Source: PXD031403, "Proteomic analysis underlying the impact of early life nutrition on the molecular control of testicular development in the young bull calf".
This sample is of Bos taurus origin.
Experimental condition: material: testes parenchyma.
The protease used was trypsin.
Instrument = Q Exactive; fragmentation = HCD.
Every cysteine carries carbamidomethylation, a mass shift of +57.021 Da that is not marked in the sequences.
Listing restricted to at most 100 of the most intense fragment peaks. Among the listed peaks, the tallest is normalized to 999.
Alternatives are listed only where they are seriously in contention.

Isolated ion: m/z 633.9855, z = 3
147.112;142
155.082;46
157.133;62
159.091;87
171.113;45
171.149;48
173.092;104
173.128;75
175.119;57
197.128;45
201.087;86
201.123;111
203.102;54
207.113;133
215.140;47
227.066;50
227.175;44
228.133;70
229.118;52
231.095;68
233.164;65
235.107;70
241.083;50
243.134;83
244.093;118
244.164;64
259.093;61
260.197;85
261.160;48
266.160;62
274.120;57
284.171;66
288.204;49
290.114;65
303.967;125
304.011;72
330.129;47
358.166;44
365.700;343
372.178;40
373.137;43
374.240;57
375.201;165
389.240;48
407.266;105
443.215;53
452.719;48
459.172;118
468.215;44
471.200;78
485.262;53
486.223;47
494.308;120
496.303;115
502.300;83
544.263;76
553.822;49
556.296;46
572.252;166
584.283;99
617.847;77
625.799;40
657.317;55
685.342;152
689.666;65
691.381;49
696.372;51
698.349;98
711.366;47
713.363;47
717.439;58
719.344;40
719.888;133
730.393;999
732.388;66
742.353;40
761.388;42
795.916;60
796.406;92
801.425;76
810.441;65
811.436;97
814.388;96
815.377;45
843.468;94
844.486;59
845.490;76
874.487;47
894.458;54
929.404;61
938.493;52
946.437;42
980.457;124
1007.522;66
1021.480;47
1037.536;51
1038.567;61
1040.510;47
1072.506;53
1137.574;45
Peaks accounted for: [(147.11, "y1"), (260.20, "y2"), (374.24, "y3"), (502.30, "y4"), (730.39, "y6"), (365.70, "y6 2+"), (843.47, "y7"), (201.09, "b2"), (330.13, "b3"), (459.17, "b4"), (572.25, "b5"), (685.34, "b6"), (814.39, "b7"), (929.40, "b8"), (713.36, "y6-NH3"), (173.09, "a2"), (544.26, "a5"), (372.18, "int. EEI"), (373.14, "int. EDQ"), (471.20, "int. PMQN"), (485.26, "int. EEIL"), (486.22, "int. LEDQ"), (584.28, "int. PMQNL")]
Suggested sequence: AEEEILEDQLPMQNLK (99%)
Modifications: none
Theoretical neutral mass: 1898.9295 Da
Bonds covered: 13 of 15
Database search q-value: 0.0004
Protein's organism: Bos taurus
Observed mass: 1898.935 Da